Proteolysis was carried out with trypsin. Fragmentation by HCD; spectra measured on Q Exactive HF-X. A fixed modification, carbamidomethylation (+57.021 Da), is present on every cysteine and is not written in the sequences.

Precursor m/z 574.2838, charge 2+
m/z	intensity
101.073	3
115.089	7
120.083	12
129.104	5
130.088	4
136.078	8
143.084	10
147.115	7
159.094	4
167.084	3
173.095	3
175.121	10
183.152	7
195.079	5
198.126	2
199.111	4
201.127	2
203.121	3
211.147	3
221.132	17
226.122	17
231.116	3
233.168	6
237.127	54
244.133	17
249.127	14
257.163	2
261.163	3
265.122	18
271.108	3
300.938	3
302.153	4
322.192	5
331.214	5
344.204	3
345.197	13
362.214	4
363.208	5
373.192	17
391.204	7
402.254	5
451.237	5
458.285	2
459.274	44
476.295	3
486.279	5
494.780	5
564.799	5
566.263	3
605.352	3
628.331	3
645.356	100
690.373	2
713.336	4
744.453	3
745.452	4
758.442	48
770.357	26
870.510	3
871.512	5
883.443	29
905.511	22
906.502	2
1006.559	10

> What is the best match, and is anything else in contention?
* TYLGFDEFR | 99%

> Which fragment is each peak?
Imm-F	120.083
Imm-Y	136.078
y1	175.121
a2	237.127
b2	265.122
y2	322.192
y3	451.237
y4	566.263
y5	713.336
y6	770.357
y7	883.443
Likely also present: AATFIWGAGVR [z=2] - b2 143.084, b3 244.133, y3 331.214, b4 391.204, y4 402.254, y5 459.274, y6 645.356, b6 690.373, y7 758.442, y8 905.511, y9 1006.559